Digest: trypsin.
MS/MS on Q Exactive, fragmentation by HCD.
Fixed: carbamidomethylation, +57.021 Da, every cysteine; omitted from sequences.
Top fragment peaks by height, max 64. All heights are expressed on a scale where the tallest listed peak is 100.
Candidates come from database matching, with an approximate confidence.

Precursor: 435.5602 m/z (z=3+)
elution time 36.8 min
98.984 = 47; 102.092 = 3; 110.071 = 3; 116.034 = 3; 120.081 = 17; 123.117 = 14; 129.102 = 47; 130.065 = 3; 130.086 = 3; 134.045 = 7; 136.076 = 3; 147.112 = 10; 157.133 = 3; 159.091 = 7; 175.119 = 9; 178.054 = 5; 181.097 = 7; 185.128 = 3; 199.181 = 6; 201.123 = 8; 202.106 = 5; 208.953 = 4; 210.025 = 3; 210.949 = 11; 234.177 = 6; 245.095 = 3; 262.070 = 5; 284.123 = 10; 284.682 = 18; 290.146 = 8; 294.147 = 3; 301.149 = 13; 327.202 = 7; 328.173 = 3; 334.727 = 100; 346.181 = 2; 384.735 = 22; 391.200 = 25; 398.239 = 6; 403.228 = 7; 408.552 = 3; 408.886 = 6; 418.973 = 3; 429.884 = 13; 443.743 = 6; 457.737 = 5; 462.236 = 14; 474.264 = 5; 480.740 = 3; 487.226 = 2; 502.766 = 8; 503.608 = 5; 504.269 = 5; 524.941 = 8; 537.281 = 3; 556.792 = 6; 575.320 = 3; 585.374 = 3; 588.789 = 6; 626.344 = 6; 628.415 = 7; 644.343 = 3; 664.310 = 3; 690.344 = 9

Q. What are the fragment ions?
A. 147.112 = y1 +K, 294.147 = y2 +M[+15.9949], 391.200 = y3 +P, 462.236 = y4 +A, 575.320 = y5 +L, 690.344 = y6 +D, 502.766 = y8++ +WK, 588.789 = y10++ +GD, 301.149 = b3 +KGD, 487.226 = b4 +W, 457.737 = b8++, 129.102 = y1-H2O, 130.086 = y1-NH3, 327.202 = y3-CH4SO, 398.239 = y4-CH4SO, 626.344 = y6-CH4SO, 556.792 = y10-CH4SO++, 284.123 = b3-NH3, 429.884 = p-NH3+++, 159.091 = Imm-W

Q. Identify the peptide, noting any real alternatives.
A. KGDWKDLAPM[+15.9949]K 0.99

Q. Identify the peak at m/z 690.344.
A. You are looking at y6 at m/z 690.344, which corresponds to the last 6 residues (DLAPMK), charge 1+.